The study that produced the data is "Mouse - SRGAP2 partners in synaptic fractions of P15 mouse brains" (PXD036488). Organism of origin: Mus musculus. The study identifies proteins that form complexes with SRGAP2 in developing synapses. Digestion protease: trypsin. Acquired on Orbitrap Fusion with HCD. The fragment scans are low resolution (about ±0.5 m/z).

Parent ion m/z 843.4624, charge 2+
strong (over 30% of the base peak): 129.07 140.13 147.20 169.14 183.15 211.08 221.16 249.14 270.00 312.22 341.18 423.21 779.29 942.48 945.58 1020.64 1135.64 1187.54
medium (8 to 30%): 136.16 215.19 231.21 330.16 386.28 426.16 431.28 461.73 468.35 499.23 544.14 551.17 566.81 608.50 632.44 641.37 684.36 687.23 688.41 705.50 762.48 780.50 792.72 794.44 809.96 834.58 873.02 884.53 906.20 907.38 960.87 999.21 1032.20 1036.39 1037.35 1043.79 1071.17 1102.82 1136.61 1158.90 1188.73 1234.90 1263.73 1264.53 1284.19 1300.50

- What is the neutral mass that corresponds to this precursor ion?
  It is 1684.910 Da, since (m/z − 1.00728) × 2 gives that value.

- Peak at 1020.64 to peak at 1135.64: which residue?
  That is a gap of 115.00, so it matches aspartate (D) (residue mass 115.03).

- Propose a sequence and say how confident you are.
  GATRLPPTLLDQFEK - confident, 99%

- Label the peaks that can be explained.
  1135.64: b11; 129.07: b2; 147.20: y1; 1187.54: y10; 423.21: y3; 1020.64: b10; 779.29: y6; 907.38: b9; 834.58: p-18(2+); 1136.61: b11 isotope; 551.17: y4; 499.23: b5; 632.44: b12(2+); 1188.73: y10 isotope; 794.44: b8; 1300.50: y11; 1263.73: b12; 386.28: b4